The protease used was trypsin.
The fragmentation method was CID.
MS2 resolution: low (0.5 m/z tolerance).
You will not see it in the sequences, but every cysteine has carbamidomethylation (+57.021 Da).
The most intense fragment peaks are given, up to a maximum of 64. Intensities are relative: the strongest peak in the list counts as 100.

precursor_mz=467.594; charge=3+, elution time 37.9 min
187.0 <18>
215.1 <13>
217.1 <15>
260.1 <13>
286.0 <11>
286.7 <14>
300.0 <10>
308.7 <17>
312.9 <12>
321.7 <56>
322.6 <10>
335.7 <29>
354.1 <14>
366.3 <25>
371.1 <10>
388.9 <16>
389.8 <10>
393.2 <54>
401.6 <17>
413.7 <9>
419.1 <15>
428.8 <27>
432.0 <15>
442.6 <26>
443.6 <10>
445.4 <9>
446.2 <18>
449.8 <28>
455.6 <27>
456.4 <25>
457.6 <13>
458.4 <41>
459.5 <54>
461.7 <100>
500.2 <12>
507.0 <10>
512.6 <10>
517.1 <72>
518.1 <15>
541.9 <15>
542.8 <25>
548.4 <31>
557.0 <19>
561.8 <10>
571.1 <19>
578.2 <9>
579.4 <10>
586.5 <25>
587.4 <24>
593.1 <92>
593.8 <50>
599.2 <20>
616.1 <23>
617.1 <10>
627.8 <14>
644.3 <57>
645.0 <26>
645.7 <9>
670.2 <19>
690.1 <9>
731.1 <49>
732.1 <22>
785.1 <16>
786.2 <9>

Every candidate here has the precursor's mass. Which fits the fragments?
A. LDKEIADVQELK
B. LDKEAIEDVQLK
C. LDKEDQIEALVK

LDKEIADVQELK, listed as A.

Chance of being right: 0.99
Fragment matches:
m/z 260.1: y2
m/z 335.7: b6 2+
m/z 366.3: y6 2+
m/z 388.9: y3
m/z 393.2: b7 2+
m/z 401.6: y7 2+
m/z 442.6: b8 2+
m/z 458.4: y8 2+
m/z 461.7: precursor-H2O 3+
m/z 517.1: y4
m/z 518.1: y4 iso1
m/z 571.1: b10 2+ or a5
m/z 599.2: b5
m/z 616.1: y5
m/z 617.1: y5 iso1
m/z 627.8: b11 2+
m/z 644.3: y11 2+
m/z 670.2: b6
m/z 731.1: y6
m/z 732.1: y6 iso1